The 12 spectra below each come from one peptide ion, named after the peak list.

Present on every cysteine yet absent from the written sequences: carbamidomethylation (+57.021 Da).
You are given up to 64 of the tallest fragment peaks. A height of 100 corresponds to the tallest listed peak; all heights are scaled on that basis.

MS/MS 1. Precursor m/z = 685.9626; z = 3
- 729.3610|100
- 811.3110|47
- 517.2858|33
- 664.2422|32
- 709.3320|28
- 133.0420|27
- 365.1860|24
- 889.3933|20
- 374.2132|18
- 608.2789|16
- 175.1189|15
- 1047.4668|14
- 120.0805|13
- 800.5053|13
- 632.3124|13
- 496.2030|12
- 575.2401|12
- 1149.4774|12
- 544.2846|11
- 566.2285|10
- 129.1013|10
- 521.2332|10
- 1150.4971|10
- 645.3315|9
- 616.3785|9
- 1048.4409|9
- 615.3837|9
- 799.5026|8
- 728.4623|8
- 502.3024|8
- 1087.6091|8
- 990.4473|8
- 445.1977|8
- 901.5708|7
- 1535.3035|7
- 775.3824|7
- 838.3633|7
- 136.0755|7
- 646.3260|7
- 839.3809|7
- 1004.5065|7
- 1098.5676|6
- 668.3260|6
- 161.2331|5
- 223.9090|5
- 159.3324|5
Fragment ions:
175.1189 → y1 +R
517.2858 → y4 +GWV
632.3124 → y5 +D
729.3610 → y6 +P
365.1860 → y6^2
889.3933 → y7 +C
445.1977 → y7^2
990.4473 → y8 +T
1047.4668 → y9 +G
664.2422 → b5
811.3110 → b6 +F
496.2030 → b8-18^2
1048.4409 → b9-18
1149.4774 → b10-18
575.2401 → b10-18^2
120.0805 → imm. F
133.0420 → imm. C(cam)
136.0755 → imm. Y
Leading candidate: [Gln->pyro-Glu]-QHYHDFPTGTCPDGWVR, 99%
Error: -1.6 ppm | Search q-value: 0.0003 | From protein: C-type lectin domain-containing protein (clec-266, H2KZ07) | Organism: Caenorhabditis elegans | Order not fixed by the main ion series: Q1-D5, P7-T8, G14-V16

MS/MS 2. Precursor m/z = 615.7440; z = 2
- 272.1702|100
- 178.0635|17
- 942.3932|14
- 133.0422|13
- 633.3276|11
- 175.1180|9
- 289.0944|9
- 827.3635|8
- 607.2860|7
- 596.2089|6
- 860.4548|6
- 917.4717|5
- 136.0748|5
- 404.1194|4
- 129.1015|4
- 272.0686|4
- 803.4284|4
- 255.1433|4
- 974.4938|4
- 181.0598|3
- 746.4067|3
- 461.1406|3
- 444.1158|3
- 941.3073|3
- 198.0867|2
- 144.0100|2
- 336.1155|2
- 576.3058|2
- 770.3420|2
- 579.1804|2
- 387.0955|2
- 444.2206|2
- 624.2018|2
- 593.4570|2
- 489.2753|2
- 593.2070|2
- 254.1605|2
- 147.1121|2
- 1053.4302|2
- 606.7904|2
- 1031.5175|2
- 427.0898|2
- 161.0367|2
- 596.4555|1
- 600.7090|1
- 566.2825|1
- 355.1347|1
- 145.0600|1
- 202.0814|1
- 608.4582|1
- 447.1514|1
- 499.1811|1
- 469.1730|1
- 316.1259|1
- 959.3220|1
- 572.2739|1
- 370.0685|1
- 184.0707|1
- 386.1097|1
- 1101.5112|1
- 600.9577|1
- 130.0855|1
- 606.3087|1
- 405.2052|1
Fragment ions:
175.1180 → y1 +R
272.1702 → y2 +P
444.2206 → y4 +GD
607.2860 → y5 +Y
770.3420 → y6 +Y
827.3635 → y7 +G
942.3932 → y8 +D
289.0944 → b2 +CQ
404.1194 → b3 +D
461.1406 → b4 +G
624.2018 → b5 +Y
959.3220 → b8 +YGD
254.1605 → y2-18
255.1433 → y2-17
1053.4302 → y9-17
272.0686 → b2-17
386.1097 → b3-18
387.0955 → b3-17
444.1158 → b4-17
941.3073 → b8-18
133.0422 → a1
596.2089 → a5
336.1155 → int(DGY)
499.1811 → int(DGYY)
136.0748 → imm. Y
Leading candidate: CQDGYYGDPR, 99%
Error: -3.0 ppm | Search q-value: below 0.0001 | From protein: Laminin subunit beta-1 (lam-1, O44565) | Organism: Caenorhabditis elegans | Order not fixed by the main ion series: C1-Q2, G7-D8

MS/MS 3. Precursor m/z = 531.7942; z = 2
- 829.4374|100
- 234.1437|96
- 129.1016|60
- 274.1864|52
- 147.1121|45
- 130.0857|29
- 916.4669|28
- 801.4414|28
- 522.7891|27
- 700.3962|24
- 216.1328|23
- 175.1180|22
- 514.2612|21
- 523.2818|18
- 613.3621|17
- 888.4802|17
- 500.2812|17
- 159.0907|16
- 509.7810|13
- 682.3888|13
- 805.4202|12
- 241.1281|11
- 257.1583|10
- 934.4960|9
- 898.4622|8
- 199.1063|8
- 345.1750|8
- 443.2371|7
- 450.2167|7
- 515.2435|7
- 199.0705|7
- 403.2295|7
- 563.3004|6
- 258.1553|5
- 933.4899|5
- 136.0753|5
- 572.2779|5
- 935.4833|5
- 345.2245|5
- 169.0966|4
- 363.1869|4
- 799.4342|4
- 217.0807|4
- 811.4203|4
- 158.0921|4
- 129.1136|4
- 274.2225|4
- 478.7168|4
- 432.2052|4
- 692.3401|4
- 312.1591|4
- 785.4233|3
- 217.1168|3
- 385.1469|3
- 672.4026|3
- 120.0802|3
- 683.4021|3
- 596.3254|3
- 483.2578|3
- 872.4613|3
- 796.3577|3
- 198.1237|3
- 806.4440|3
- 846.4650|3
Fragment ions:
147.1121 → y1 +K
234.1437 → y2 +S
363.1869 → y3 +E
450.2167 → y4 +S
563.3004 → y5 +L
692.3401 → y6 +E
805.4202 → y7 +I
258.1553 → b2 +TR
500.2812 → b4 +IE
613.3621 → b5 +L
700.3962 → b6 +S
829.4374 → b7 +E
916.4669 → b8 +S
129.1016 → y1-18
130.0857 → y1-17
216.1328 → y2-18
217.1168 → y2-17
345.1750 → y3-18
432.2052 → y4-18
241.1281 → b2-17
483.2578 → b4-17
682.3888 → b6-18
811.4203 → b7-18
898.4622 → b8-18
672.4026 → a6
801.4414 → a7
888.4802 → a8
522.7891 → parent-18^2
523.2818 → parent-17^2
199.0705 → int(SE-18)
217.0807 → int(SE)
129.1136 → imm. R
Leading candidate: TRIELSESK, 99%
Error: +2.0 ppm | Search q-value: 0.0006 | From protein: K Homology domain-containing protein (vgln-1, Q17832) | Organism: Caenorhabditis elegans | Order not fixed by the main ion series: T1-R2

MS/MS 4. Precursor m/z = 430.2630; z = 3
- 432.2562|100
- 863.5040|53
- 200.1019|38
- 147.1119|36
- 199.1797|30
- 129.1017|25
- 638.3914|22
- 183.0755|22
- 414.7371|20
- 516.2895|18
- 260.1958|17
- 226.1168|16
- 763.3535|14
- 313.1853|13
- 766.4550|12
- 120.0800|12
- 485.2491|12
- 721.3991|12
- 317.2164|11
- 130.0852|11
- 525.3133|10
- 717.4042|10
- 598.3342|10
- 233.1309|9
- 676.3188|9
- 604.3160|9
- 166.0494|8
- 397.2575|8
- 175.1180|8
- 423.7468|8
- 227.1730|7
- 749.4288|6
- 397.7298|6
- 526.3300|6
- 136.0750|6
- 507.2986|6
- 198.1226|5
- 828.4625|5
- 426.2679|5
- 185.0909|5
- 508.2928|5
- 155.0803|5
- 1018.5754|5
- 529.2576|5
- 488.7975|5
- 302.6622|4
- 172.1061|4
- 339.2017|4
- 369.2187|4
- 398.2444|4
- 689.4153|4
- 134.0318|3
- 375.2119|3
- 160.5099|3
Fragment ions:
147.1119 → y1 +K
260.1958 → y2 +L
397.2575 → y3 +H
525.3133 → y4 +Q
638.3914 → y5 +L
766.4550 → y6 +Q
863.5040 → y7 +P
432.2562 → y7^2
488.7975 → y8^2 +I
200.1019 → b2 +AQ
313.1853 → b3 +L
426.2679 → b4 +I
129.1017 → y1-18
130.0852 → y1-17
507.2986 → y4-18
749.4288 → y6-17
423.7468 → y7-17^2
183.0755 → b2-17
172.1061 → a2
198.1226 → int(PQ-28)
199.1797 → int(LI-28)
226.1168 → int(PQ)
227.1730 → int(LI)
339.2017 → int(IPQ)
604.3160 → int(PQLQH)
717.4042 → int(PQLQHL)
Leading candidate: AQLIPQLQHLK, 99%
Error: +0.7 ppm | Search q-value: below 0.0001 | From protein: T-complex protein 1 subunit alpha (cct-1, P41988) | Organism: Caenorhabditis elegans | Order not fixed by the main ion series: A1-Q2

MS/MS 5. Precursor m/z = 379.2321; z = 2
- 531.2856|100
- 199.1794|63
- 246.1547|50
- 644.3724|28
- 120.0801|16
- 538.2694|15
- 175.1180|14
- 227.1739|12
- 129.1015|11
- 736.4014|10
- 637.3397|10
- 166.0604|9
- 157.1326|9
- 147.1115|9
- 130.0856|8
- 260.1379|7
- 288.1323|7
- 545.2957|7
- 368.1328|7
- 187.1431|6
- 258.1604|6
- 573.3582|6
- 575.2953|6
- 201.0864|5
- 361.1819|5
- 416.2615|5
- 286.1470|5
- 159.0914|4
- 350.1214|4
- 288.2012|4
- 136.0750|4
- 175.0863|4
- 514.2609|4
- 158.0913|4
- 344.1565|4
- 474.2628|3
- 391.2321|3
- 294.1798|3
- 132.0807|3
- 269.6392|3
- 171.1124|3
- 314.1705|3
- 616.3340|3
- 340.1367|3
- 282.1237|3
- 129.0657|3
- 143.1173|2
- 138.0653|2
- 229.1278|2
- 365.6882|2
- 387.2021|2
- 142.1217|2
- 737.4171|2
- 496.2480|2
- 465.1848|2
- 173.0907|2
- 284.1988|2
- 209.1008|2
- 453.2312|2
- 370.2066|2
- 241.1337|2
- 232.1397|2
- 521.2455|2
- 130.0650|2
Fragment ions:
175.1180 → y1 +R
246.1547 → y2 +A
361.1819 → y3 +D
474.2628 → y4 +L
531.2856 → y5 +G
644.3724 → y6 +L
227.1739 → b2 +LL
284.1988 → b3 +G
158.0913 → y1-17
229.1278 → y2-17
344.1565 → y3-17
514.2609 → y5-17
314.1705 → y6-17^2
199.1794 → a2
143.1173 → int(LG-28)
171.1124 → int(LG)
Leading candidate: LLGLDAR, 99%
Error: +0.3 ppm | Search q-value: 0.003 | From protein: Origin recognition complex subunit 2 (orc-2, Q21037) | Organism: Caenorhabditis elegans | Order not fixed by the main ion series: none

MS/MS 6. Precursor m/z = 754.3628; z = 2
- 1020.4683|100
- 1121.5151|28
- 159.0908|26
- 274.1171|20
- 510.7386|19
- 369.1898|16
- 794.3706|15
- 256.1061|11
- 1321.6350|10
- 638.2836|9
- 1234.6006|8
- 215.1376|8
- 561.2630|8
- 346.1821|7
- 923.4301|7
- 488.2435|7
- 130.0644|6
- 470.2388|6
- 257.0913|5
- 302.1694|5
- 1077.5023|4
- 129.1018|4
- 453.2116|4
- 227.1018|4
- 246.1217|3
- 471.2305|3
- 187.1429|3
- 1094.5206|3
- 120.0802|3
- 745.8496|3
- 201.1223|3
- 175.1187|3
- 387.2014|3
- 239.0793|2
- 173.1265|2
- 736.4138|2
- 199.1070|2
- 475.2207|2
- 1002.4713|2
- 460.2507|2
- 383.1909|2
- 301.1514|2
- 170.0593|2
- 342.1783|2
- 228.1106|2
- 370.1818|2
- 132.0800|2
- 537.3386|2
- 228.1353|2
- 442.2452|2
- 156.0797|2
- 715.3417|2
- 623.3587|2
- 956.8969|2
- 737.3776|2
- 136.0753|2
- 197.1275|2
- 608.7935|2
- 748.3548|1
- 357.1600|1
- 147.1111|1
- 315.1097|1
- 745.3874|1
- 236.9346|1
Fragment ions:
175.1187 → y1 +R
346.1821 → y4 +GGG
475.2207 → y5 +E
638.2836 → y6 +Y
794.3706 → y8 +GV
1020.4683 → y10 +PE
510.7386 → y10^2
1121.5151 → y11 +T
561.2630 → y11^2
1234.6006 → y12 +I
1321.6350 → y13 +S
274.1171 → b2 +WS
387.2014 → b3 +I
488.2435 → b4 +T
453.2116 → y9-18^2
1002.4713 → y10-18
608.7935 → y12-18^2
256.1061 → b2-18
470.2388 → b4-18
246.1217 → a2
460.2507 → a4
745.8496 → parent-17^2
173.1265 → int(SI-28)
187.1429 → int(IT-28)
197.1275 → int(IT-18)
199.1070 → int(TP)
201.1223 → int(SI)
215.1376 → int(IT)
227.1018 → int(PE)
302.1694 → int(SIT)
383.1909 → int(PEGV)
136.0753 → imm. Y
159.0908 → imm. W
Leading candidate: WSITPEGVYEGGGR, 99%
Error: +0.5 ppm | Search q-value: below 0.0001 | From protein: Laminin subunit alpha lam-3 (lam-3, G5ECE3) | Organism: Caenorhabditis elegans | Order not fixed by the main ion series: P5-E6, G7-V8

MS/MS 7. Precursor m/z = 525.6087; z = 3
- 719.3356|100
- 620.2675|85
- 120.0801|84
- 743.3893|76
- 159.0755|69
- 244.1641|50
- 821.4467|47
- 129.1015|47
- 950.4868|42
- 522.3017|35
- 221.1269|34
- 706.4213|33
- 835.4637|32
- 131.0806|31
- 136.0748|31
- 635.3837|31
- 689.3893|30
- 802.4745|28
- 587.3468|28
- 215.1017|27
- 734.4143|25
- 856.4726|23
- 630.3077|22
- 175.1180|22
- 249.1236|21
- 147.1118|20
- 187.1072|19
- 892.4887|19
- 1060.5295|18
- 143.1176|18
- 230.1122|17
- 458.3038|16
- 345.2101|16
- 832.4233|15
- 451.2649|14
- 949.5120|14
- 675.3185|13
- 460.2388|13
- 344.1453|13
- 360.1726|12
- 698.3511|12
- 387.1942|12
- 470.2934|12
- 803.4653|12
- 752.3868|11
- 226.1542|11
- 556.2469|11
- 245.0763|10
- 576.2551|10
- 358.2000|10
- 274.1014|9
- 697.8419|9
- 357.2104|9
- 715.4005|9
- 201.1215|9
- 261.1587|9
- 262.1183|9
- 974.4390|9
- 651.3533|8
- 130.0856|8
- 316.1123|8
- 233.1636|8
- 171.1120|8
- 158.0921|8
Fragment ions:
147.1118 → y1 +K
244.1641 → y2 +P
345.2101 → y3 +T
460.2388 → y4 +D
620.2675 → y5 +C
719.3356 → y6 +V
360.1726 → y6^2
832.4233 → y7 +I
1060.5295 → y9 +DL
651.3533 → y11^2 +IK
752.3868 → y13^2 +SD
159.0755 → b2 +AS
274.1014 → b3 +D
630.3077 → b6 +IKD
743.3893 → b7 +L
856.4726 → b8 +I
129.1015 → y1-18
130.0856 → y1-17
226.1542 → y2-18
131.0806 → a2
357.2104 → int(DIK)
470.2934 → int(IKDL)
Leading candidate: ASDIKDLIVCDTPK, 99%
Error: +1.3 ppm | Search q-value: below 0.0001 | From protein: Protein LSM14 homolog car-1 (car-1, Q9XW17) | Organism: Caenorhabditis elegans | Order not fixed by the main ion series: I4-K5

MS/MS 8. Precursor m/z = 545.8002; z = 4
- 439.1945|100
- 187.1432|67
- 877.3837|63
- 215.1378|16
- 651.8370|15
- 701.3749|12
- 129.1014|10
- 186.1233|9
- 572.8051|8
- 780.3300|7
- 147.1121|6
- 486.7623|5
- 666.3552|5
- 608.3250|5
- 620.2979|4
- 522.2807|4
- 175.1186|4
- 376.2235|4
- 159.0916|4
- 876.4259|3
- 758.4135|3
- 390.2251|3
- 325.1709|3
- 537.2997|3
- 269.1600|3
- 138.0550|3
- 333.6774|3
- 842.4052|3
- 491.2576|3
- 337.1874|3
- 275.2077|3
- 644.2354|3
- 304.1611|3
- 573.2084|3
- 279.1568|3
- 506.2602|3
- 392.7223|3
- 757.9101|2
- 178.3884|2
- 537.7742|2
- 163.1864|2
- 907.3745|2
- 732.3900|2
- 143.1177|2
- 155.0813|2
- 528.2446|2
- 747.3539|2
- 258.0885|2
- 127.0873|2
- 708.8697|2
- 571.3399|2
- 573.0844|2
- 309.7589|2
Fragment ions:
175.1186 → y1 +R
337.1874 → y6^2
486.7623 → y9^2 +LAD
522.2807 → y10^2 +A
572.8051 → y11^2 +T
608.3250 → y12^2 +A
651.8370 → y13^2 +S
701.3749 → y14^2 +V
757.9101 → y15^2 +I
186.1233 → b2 +KG
269.1600 → b5^2 +TIH
666.3552 → b6 +E
333.6774 → b6^2
390.2251 → b7^2 +I
842.4052 → y8-17
325.1709 → b6-17^2
758.4135 → y15^2+i
Leading candidate: KGTIHEIVSATALADRPSASR, 99%
Error: +0.4 ppm | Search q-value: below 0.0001 | From protein: Rap-GAP domain-containing protein (CELE_F53A10.2, H2L055) | Organism: Caenorhabditis elegans | Order not fixed by the main ion series: K1-G2, T3-H5, L13-D15, R16-S20

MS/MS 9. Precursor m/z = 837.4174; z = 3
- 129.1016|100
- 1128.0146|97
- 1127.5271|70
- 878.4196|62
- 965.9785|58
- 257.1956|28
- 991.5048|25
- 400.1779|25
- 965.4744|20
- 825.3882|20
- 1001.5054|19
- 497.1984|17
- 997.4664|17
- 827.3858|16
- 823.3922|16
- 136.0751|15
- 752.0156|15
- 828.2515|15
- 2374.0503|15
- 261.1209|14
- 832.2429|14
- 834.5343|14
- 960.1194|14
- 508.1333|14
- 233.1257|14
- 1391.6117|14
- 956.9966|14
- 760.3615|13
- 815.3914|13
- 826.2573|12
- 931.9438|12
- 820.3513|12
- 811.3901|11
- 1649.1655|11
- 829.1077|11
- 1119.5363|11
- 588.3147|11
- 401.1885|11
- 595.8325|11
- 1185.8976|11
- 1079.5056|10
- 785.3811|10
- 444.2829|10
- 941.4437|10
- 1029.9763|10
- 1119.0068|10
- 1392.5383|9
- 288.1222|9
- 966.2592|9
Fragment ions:
878.4196 → y8
991.5048 → y9 +L
595.8325 → y11^2 +AK
997.4664 → y18^2
1127.5271 → y20^2 +PY
752.0156 → y20^3
257.1956 → b2 +KK
129.1016 → b2^2
1391.6117 → b12
760.3615 → b13^2 +K
965.4744 → b17^2
1029.9763 → b18^2 +E
1119.0068 → y20-17^2
136.0751 → imm. Y
Leading candidate: KKPYIEDSDEDAKLPEAEYAAK, 90%
Error: +3.2 ppm | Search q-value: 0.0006 | From protein: Ubiquitin carboxyl-terminal hydrolase (usp-4, V6CJY2) | Organism: Caenorhabditis elegans | Order not fixed by the main ion series: P3-Y4, I5-D11, P15-A17, Y19-K22

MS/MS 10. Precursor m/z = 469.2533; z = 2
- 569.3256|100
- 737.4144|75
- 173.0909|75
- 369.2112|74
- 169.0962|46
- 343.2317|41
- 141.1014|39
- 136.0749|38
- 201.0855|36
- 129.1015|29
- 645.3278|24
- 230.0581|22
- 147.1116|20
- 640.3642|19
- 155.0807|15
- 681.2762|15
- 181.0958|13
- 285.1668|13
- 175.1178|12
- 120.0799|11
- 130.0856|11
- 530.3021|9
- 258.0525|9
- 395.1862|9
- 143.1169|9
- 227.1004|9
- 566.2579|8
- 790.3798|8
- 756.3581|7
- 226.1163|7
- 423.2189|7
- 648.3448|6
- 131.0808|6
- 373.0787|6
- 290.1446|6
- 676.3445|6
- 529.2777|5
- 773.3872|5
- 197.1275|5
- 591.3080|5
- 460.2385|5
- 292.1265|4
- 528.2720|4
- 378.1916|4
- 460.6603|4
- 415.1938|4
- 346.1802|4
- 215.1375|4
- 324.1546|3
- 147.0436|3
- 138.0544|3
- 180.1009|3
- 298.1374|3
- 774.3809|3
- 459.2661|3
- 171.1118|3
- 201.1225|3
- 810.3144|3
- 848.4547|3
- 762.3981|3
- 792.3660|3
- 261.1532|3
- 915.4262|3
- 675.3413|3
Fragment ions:
147.1116 → y1 +K
343.2317 → y3 +PV
569.3256 → y5 +PE
285.1668 → y5^2
640.3642 → y6 +A
737.4144 → y7 +P
369.2112 → y7^2
201.0855 → b2 +AE
298.1374 → b3 +P
129.1015 → y1-18
130.0856 → y1-17
173.0909 → a2
141.1014 → int(PA-28)
169.0962 → int(PA)
197.1275 → int(PV)
227.1004 → int(EP)
324.1546 → int(PEP)
423.2189 → int(PEPV)
591.3080 → int(PAPEPV)
Leading candidate: AEPAPEPVK, 99%
Error: +0.4 ppm | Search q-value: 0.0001 | From protein: Eukaryotic translation initiation factor 3 30 kDa subunit (eif-3.j, Q9XWP7) | Organism: Caenorhabditis elegans | Order not fixed by the main ion series: A1-E2, P5-E6, P7-V8

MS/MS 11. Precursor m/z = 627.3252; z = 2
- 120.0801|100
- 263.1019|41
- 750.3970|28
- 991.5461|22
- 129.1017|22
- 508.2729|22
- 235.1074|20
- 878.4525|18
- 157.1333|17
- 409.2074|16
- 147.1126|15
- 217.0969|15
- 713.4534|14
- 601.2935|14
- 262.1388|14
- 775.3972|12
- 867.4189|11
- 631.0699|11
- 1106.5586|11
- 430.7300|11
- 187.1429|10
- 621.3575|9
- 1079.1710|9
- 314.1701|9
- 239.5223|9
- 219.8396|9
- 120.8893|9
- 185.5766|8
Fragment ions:
147.1126 → y1 +K
262.1388 → y2 +D
409.2074 → y3 +F
508.2729 → y4 +V
621.3575 → y5 +I
750.3970 → y6 +E
878.4525 → y7 +Q
991.5461 → y8 +L
1106.5586 → y9 +D
263.1019 → b2 +FD
129.1017 → y1-18
430.7300 → y7-18^2
235.1074 → a2
120.0801 → imm. F
Leading candidate: FDLQEIVFDK, 99%
Error: +1.5 ppm | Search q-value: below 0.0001 | From protein: Movement protein (CELE_T23B3.1, P91492) | Organism: Caenorhabditis elegans | Order not fixed by the main ion series: none

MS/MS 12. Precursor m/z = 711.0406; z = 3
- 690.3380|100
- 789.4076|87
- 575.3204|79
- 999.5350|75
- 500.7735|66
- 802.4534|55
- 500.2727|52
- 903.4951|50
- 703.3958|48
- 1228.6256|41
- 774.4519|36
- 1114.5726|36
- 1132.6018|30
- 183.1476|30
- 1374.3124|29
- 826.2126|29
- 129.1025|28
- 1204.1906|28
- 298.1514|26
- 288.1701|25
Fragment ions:
690.3380 → y7
789.4076 → y8 +V
999.5350 → y10 +PL
500.2727 → y10^2
1228.6256 → y13 +DGG
575.3204 → b5
288.1701 → b5^2
703.3958 → b6 +Q
802.4534 → b7 +V
903.4951 → b8 +T
129.1025 → y1-18
500.7735 → b9-18^2
1114.5726 → b11-18
Leading candidate: HPNLLQVTDGGPLVDGTNGVK, 90%
Error: -3.3 ppm | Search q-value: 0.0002 | From protein: Anamorsin homolog (T20B12.7, P41847) | Organism: Caenorhabditis elegans | Order not fixed by the main ion series: H1-L5, D9-G11, P12-L13, D15-K21

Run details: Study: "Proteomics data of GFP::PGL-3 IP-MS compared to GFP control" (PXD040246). Sample origin: Caenorhabditis elegans. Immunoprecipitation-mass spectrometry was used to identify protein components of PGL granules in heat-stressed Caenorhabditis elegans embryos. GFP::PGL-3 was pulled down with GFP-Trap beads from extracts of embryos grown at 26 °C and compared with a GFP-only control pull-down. Embryo extracts incubated with GFP-Trap beads, washed, boiled in SDS buffer, SDS-PAGE and in-gel digestion; nanoLC (C18, 73-min gradient) on Orbitrap Exploris 480 with FAIMS Pro (CV -45/-65), DDA, label-free quantification. Conditions of this sample: material: embryos; treatment: heat stress (26 °C); extract: GFP-Trap immunoprecipitation. The proteins underwent trypsin digestion. The instrument in this experiment was Orbitrap Exploris 480; ions were fragmented by HCD.